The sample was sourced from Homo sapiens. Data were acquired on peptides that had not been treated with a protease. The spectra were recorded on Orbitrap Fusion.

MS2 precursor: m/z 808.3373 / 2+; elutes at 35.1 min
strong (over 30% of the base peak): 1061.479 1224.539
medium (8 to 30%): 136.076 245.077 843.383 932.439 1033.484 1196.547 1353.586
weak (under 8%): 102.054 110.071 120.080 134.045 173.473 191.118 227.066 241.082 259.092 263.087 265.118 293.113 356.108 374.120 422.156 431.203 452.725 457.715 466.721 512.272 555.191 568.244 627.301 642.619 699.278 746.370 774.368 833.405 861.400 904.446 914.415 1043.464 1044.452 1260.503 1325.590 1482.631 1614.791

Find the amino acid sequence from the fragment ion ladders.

In neutral form, the 2+ precursor at m/z 808.3373 has a mass of 1614.660 Da.

y series (read from the C-terminus; start 19.018, water plus a proton):
y1 134.045: +115.027 = D
y2 263.087: +129.042 = E
y4 555.191: +292.104 = possibly E + Y
y 1260.503: +705.312 = a gap that this step does not resolve
Subtracting the last y ion from MH+: 355.16 = a gap that this step does not resolve

b series, N-terminal residue first, counted from a proton (1.007):
b 512.272: +511.265 = a gap that this step does not resolve
b 627.301: +115.029 = D
b 774.368: +147.067 = F
b 861.400: +87.032 = S
b 932.439: +71.039 = A
b 1061.479: +129.040 = E
b 1224.539: +163.060 = Y
b 1353.586: +129.047 = E
b 1482.631: +129.045 = E
Spacing between the final b ion and MH+ minus water: 115.03 = D

Given the precursor mass, the b ion at 512.272 and the y ion at 1260.503 break bonds that are 156.10 apart: R

The steps fix <355.16>RDFSAEYEED, where a mass stands for residues that they leave open.

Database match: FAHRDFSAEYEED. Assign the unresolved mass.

Gap 355.16 -> FAH (355.164)
Calculated mass 1614.659 Da; observed 1614.660 Da.

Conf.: 99%
Assignments:
1061.479 → b9
1224.539 → b10
1353.586 → b11
1033.484 → a9
932.439 → b8
1196.547 → a10
245.077 → y2-H2O
136.076 → immonium Y
843.383 → b7-H2O
1325.590 → a11
293.113 → int EY
904.446 → a8
774.368 → b6
466.721 → b8 2+
457.715 → b8-H2O 2+
241.082 → int EE-H2O
861.400 → b7
265.118 → int EY-CO
627.301 → b5
102.054 → immonium E
431.203 → b7 2+
134.045 → y1
422.156 → int EYE
1482.631 → b12
259.092 → int EE
263.087 → y2
374.120 → y3-H2O
833.405 → a7
120.080 → immonium F
746.370 → a6
191.118 → a2
1260.503 → y10
1043.464 → b9-H2O
512.272 → b4
555.191 → y4
699.278 → y11 2+
110.071 → immonium H
1044.452 → b9-NH3